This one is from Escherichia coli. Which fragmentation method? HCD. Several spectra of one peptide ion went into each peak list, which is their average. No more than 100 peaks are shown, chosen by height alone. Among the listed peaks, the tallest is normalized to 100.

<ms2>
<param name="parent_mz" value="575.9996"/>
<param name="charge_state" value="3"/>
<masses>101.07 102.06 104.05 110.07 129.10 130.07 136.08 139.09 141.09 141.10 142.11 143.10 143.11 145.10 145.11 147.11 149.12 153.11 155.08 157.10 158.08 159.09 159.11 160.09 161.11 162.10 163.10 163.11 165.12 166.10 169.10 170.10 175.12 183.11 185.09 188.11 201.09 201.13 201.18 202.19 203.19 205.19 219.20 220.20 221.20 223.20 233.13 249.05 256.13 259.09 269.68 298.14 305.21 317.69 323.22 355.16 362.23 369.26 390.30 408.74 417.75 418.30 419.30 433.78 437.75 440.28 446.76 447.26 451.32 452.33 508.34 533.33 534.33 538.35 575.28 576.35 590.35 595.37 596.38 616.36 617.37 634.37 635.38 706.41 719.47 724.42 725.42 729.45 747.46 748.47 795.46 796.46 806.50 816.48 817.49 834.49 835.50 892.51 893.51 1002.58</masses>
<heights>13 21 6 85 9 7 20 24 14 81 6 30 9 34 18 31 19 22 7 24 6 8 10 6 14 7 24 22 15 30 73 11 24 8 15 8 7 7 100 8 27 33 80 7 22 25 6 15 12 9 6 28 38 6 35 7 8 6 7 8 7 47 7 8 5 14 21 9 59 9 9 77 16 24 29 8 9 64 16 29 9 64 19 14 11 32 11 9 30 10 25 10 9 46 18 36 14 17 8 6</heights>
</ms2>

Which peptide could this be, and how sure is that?
  [iTRAQ8plex]-LN[Deamidated]TLSPAEGSK[iTRAQ8plex] [confident, 99%]

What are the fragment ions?
b(2) 533.33, b(3) 634.37, y(3) 595.37, y(1) 451.32, b(1) 418.30, b(5)-H2O 816.48, tag ion 305.21, b(5) 834.49, y(4) 724.42, b(4) 747.46, b(3)-H2O 616.36, internal PAE 298.14, y(5) 795.46, y(2) 538.35, E immonium 102.06, y(6)++ 446.76, b(3) isotope 635.38, b(5)-H2O isotope 817.49, y(6) 892.51, b(2) isotope 534.33, y(3) isotope 596.38, y(4)-H2O 706.41, b(5) isotope 835.50, internal SPA 256.13, y(4) isotope 725.42, a(4) 719.47, b(4) isotope 748.47, y(5) isotope 796.46, b(3)-H2O isotope 617.37, y(1) isotope 452.33, a(5) 806.50, b(4)-H2O 729.45, y(6)++ isotope 447.26, y(6) isotope 893.51, internal PAEG 355.16, b(1) isotope 419.30, a(1) 390.30, b(7) 1002.58, y(2)++ 269.68, y(6)-H2O++ 437.75